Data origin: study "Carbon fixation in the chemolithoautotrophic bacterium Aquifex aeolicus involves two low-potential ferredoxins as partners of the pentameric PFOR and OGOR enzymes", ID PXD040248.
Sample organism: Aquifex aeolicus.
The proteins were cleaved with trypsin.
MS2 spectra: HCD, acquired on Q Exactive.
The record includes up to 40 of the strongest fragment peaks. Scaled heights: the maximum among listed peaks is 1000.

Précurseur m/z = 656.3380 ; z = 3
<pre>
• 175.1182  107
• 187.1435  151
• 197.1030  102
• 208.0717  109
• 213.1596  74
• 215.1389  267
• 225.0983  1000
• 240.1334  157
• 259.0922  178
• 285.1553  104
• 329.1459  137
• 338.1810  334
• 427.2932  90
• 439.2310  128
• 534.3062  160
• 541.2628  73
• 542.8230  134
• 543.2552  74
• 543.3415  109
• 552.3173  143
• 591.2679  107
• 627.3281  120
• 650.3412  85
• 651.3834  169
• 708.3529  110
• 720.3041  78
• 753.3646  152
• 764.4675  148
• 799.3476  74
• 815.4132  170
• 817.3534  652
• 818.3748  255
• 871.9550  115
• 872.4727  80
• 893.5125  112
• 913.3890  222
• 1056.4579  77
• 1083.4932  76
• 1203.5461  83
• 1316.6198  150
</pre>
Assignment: SHITIVLEEKPEGKEEE (0.99)
Mods: none | Precursor mass error: +1.4 ppm | Intensity explained: 73% | Measured neutral mass: 1965.992 Da | Termini: one end was not made by the enzyme
What each peak is:
  225.10 b2
  817.35 y7
  338.18 b3
  215.14 IT internal
  259.09 y2-H2O
  815.41 y14++
  651.38 b6
  534.31 b5-H2O
  187.14 IT-CO internal
  1316.62 y11
  764.47 b7
  552.32 b5
  439.23 b4
  627.33 y16+++
  871.96 y15++
  893.51 b8
  708.35 y12++
  591.27 y5
  197.10 a2
  427.29 ITIV internal
  650.34 precursor-H2O+++
  1203.55 y10
  720.30 y6
  213.16 IV internal
  799.35 y7-H2O
  541.26 PEGKE internal